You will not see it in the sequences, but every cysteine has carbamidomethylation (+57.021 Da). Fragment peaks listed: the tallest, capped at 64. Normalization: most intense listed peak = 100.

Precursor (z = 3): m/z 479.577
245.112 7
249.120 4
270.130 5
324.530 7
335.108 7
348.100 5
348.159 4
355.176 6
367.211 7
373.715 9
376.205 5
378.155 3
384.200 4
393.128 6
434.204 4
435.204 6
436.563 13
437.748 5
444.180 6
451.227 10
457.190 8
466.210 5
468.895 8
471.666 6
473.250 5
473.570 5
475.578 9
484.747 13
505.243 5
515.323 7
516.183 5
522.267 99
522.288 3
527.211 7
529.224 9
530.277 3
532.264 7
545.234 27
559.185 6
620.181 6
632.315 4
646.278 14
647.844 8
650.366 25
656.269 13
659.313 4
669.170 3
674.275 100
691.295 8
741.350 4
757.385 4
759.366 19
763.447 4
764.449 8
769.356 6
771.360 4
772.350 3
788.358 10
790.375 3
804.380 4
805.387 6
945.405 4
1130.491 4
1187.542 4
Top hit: EGRSDELKAFER
Estimated confidence: probable
Lower-ranked matches: none
Mods: none
Matched intensity: 56%
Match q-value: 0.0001
Protein match: Old yellow enzyme (OYE)-family NADH:flavin oxidoreductase (CCNA_02213, A0A0H3C8H7)
Protein's organism: Caulobacter vibrioides
Order not shown by the fragments: G2-D5, F10-R12
Identified fragments:
| m/z | ion |
|---|---|
| 451.23 | y(3) |
| 522.27 | y(4) |
| 650.37 | y(5) |
| 763.45 | y(6) |
| 436.56 | y(11)^3 |
| 545.23 | b(5) |
| 674.28 | b(6) |
| 434.20 | y(3)-17 |
| 505.24 | y(4)-17 |
| 373.72 | y(6)-17^2 |
| 437.75 | y(7)-18^2 |
| 656.27 | b(6)-18 |
| 769.36 | b(7)-18 |
| 484.75 | b(9)-18^2 |
| 646.28 | a(6) |
| 473.57 | parent-18^3 |
| 348.16 | int(AFE) |

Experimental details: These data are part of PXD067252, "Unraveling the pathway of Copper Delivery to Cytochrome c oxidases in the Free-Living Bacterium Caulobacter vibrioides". The sample was obtained from Caulobacter vibrioides NA1000. The proteins were cleaved with trypsin. Instrument of acquisition: timsTOF Pro.